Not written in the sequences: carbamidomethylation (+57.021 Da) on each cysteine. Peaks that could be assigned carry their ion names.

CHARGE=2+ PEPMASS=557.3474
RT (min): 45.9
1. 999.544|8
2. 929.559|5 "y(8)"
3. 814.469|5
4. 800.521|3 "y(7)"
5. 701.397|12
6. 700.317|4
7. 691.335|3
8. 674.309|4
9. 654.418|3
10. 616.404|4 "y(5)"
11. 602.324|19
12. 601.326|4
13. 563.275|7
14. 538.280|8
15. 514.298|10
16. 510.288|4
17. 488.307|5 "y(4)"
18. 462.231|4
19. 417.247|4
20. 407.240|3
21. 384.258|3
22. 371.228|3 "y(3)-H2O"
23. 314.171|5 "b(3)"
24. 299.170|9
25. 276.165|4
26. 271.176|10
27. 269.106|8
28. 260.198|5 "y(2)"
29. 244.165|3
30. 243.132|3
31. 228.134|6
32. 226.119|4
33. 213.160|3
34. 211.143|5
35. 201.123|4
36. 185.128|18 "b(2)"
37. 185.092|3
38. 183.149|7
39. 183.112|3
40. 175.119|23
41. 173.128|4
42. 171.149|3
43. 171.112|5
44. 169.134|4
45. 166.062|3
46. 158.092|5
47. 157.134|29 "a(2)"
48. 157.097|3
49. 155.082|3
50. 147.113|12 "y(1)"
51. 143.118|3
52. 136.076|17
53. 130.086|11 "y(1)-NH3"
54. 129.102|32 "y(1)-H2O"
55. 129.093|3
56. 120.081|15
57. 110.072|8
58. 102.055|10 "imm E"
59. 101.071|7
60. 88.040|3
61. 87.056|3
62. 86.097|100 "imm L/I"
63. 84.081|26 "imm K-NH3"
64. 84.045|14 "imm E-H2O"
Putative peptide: ALEALKVELK
Estimated confidence: firm
Modifications: none
Precursor mass error: -0.2 ppm
Bond coverage: 6 of 9

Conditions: The protease here was trypsin. Recorded with HCD fragmentation (instrument: Q Exactive).